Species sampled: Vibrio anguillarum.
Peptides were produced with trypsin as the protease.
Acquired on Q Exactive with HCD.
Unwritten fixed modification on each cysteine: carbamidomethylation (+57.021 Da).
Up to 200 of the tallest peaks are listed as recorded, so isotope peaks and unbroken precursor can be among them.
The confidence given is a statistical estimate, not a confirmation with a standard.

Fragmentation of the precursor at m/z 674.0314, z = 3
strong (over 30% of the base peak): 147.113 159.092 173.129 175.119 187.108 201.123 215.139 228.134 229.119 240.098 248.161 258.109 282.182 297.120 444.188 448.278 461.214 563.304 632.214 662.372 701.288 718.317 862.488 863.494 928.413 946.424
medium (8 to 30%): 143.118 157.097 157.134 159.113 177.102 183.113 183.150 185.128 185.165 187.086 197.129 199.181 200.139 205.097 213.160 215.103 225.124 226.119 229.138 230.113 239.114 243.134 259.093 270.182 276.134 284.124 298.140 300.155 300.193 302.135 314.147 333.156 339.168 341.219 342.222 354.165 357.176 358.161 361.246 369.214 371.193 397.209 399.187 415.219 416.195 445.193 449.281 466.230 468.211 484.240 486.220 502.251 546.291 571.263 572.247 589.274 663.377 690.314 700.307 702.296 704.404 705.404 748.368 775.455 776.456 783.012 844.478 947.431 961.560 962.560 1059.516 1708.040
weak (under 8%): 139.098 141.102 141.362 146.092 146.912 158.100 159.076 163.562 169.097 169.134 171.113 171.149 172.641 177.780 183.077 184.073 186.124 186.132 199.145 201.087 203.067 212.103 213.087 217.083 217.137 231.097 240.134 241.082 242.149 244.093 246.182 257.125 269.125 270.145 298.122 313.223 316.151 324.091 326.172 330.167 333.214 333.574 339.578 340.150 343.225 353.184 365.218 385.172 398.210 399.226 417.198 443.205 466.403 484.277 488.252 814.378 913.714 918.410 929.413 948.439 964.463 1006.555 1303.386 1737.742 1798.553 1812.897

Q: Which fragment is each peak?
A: 147.113 is y1, 248.161 is y2, 361.246 is y3, 448.278 is y4, 563.304 is y5, 662.372 is y6, 775.455 is y7, 862.488 is y8, 961.560 is y9, 257.125 is b2, 314.147 is b3, 461.214 is b4, 589.274 is b5, 718.317 is b6, 946.424 is b8, 1059.516 is b9, 844.478 is y8-H2O, 239.114 is b2-H2O, 240.098 is b2-NH3, 297.120 is b3-NH3, 443.205 is b4-H2O, 444.188 is b4-NH3, 571.263 is b5-H2O, 572.247 is b5-NH3, 700.307 is b6-H2O, 701.288 is b6-NH3, 814.378 is b7-NH3, 928.413 is b8-H2O, 159.113 is int. VS-CO, 169.097 is int. VS-H2O, 173.129 is int. SL-CO, 177.102 is int. GF-CO, 183.113 is int. SL-H2O, 185.165 is int. IV-CO, 187.108 is int. VS, 197.129 is int. IT-H2O, 201.123 is int. SL, 203.067 is int. DS, 205.097 is int. GF, 213.160 is int. IV, 215.103 is int. VD, 215.139 is int. IT, 225.124 is int. EL-H2O, 229.119 is int. LD, 230.113 is int. QE-CO, 243.134 is int. EL, 258.109 is int. QE, 276.134 is int. FQ, 282.182 is int. IVS-H2O, 284.124 is int. VDS-H2O, 298.140 is int. DSI-H2O, 300.193 is int. IVS, 302.135 is int. VDS, 316.151 is int. DSI, 333.156 is int. QGF, 340.150 is int. ELD-H2O, 353.184 is int. QEL-H2O, 358.161 is int. ELD, 371.193 is int. QEL, 415.219 is int. DIVS, 417.198 is int. DSIT, 486.220 is int. QELD, 298.122 is b3-NH3 isotope, 445.193 is b4-NH3 isotope, 449.281 is y4 isotope, 663.377 is y6 isotope, 702.296 is b6-NH3 isotope, 776.456 is y7 isotope, 863.494 is y8 isotope, 929.413 is b8-H2O isotope, 947.431 is b8 isotope, 948.439 is b8 2nd isotope

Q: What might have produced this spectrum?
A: QQGFQELDIVSLVDSITK
P(correct): 90%

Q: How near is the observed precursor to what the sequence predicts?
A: The calculated m/z equals 674.0248; accordingly, the error equals +9.9 ppm.

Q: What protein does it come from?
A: Thiamine pyrophosphate-binding protein (EAY07_07235, A0AAW4AUV2), residues 115 to 132 (shared; other genes: 2).

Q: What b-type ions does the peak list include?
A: b2, b3, b4, b5, b6, b8 and b9.